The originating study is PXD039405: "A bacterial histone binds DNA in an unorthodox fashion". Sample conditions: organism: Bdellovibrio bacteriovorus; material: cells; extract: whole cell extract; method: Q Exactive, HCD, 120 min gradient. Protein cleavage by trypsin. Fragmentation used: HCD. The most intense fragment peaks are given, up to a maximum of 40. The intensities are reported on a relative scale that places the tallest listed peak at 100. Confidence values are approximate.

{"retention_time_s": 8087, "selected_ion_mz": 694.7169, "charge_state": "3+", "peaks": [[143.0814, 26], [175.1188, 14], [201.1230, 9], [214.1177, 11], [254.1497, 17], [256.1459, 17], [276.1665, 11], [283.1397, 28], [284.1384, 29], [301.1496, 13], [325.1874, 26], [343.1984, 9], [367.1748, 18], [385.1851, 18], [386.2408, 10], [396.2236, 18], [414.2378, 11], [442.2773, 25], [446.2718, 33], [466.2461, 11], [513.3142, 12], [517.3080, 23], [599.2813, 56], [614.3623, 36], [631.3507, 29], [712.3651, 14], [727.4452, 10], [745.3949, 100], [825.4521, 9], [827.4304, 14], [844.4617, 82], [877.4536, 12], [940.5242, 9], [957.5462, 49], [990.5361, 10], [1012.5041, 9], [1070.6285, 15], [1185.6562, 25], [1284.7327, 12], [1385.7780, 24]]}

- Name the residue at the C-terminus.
  R = arginine.

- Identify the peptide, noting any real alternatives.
  AAASLPWTVDILVNNAGITR 99%

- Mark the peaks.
  175.1188 → y1
276.1665 → y2
446.2718 → y4
517.3080 → y5
631.3507 → y6
745.3949 → y7
844.4617 → y8
957.5462 → y9
1070.6285 → y10
1185.6562 → y11
1284.7327 → y12
1385.7780 → y13
143.0814 → b2
214.1177 → b3
301.1496 → b4
414.2378 → b5
1012.5041 → b10
827.4304 → y8-NH3
940.5242 → y9-NH3
283.1397 → b4-H2O
396.2236 → b5-H2O
386.2408 → a5
201.1230 → SL internal
256.1459 → PW-CO internal
284.1384 → PW internal
343.1984 → AASL internal
367.1748 → PWT-H2O internal
385.1851 → PWT internal
599.2813 → PWTVD internal
712.3651 → PWTVDI internal

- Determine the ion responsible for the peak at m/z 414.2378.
  Ion b5 is the peak at m/z 414.2378: the first 5 residues (AAASL), charge 1+.

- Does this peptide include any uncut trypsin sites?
  There are none.

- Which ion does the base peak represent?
  m/z 745.3949 corresponds to y7, i.e. the last 7 residues (NNAGITR), charge 1+.

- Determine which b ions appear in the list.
  b2, b3, b4, b5 and b10.